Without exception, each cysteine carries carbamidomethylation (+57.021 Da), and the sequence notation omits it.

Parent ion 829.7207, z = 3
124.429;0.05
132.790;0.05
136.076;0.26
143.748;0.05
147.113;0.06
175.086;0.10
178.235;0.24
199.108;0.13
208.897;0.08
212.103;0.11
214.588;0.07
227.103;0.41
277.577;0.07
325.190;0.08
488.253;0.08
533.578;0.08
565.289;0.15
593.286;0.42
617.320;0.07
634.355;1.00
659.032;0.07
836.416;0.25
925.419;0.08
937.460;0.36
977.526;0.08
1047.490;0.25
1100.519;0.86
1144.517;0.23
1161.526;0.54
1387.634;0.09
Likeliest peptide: GPW[Oxidation]VHPEIDNPEYTSDPNLYK (outside chance)
Measured neutral mass: 2486.140 Da
Fragment ions: 136.076: immonium Y, 147.113: y1, 199.108: internal PE-CO, 212.103: internal NP, 227.103: internal PE, 488.253: internal PNLY, 565.289: a5, 593.286: b5, 617.320: y5-NH3, 634.355: y5, 836.416: y7, 937.460: y8, 1047.490: b9, 1100.519: y9, 1144.517: b10-NH3, 1161.526: b10, 1387.634: b12

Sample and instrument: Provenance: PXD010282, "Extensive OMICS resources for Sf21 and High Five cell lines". Organisms in this study: Spodoptera frugiperda and Trichoplusia ni. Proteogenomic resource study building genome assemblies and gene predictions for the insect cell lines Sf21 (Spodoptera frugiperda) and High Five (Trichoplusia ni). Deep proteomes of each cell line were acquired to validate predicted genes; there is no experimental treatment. Experimental condition: strain: High Five; material: cells; extract: tryptic peptides, high pH reversed-phase prefractionated; method: MaxQuant Andromeda peak list, HCD FTMS. The protease here was trypsin. Processing: isotope clusters collapsed and converted to charge 1; other peaks left as measured.